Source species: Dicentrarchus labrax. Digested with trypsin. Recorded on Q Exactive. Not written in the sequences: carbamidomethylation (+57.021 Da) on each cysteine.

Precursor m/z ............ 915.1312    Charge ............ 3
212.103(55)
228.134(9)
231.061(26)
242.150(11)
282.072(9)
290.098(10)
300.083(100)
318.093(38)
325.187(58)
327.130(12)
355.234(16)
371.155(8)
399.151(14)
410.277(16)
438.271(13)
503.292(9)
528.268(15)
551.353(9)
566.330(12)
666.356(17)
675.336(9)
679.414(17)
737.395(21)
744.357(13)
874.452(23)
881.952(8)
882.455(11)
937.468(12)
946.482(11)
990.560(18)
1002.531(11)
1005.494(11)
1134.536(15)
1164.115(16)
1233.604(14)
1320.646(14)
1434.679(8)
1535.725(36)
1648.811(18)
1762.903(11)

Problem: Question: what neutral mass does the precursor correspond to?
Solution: From (m/z − 1.00728) × 3 we get 2742.372 Da.

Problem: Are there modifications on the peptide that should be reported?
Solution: No, none to report.

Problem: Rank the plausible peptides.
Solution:
#1 DDSVPNLIQLITNSVEMHAYTVQR (0.99)

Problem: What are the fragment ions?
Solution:
* 212.103 = int. PN
* 228.134 = int. NL
* 231.061 = b2
* 242.150 = int. IQ
* 290.098 = a3
* 300.083 = b3-18
* 318.093 = b3
* 325.187 = int. PNL
* 355.234 = int. LIQ
* 399.151 = b4-18
* 438.271 = int. PNLI
* 503.292 = y4
* 566.330 = int. PNLIQ
* 666.356 = y5
* 679.414 = int. PNLIQL
* 737.395 = y6
* 874.452 = y7
* 1005.494 = y8
* 1134.536 = y9
* 1164.115 = y20(2+)
* 1233.604 = y10
* 1320.646 = y11
* 1434.679 = y12
* 1535.725 = y13
* 1648.811 = y14

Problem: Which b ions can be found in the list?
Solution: b2 and b3.